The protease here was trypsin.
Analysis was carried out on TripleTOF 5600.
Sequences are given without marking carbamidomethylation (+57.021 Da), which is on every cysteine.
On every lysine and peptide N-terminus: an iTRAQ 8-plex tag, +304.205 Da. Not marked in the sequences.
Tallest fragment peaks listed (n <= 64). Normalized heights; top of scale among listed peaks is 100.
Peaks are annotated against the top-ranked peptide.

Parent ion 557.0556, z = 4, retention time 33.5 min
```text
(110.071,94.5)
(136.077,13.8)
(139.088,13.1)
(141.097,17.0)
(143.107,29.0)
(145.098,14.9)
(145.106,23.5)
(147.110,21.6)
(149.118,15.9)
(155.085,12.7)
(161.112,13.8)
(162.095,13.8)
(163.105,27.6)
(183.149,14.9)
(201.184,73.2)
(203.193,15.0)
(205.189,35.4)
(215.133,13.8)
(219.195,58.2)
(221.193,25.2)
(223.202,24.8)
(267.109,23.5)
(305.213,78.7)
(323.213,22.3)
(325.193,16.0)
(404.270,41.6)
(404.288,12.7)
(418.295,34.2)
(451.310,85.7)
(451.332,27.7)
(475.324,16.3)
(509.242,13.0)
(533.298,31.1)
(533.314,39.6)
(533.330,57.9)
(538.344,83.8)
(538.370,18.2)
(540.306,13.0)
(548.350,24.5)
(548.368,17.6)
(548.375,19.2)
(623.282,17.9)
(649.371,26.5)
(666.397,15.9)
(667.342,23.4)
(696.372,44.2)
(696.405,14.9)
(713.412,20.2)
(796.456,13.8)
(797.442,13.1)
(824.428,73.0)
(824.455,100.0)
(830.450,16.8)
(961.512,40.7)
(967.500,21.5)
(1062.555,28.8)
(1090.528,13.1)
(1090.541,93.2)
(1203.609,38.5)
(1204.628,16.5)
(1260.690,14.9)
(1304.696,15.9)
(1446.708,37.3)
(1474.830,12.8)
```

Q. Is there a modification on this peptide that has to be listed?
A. Negative.

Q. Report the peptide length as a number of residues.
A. It contains 13 residues.

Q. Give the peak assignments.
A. 451.310: y1, 538.344: y2, 666.397: y3, 418.295: b1, 533.330: b2, 696.372: b3, 824.455: b4, 961.512: b5, 1090.541: b6, 1203.609: b7, 1446.708: b9, 649.371: y3-NH3, 325.193: y3-NH3(2+), 110.071: H immonium, 136.077: Y immonium, 305.213: intact tag

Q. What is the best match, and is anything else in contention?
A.
#1 LDYQHEIENLQSK	very strong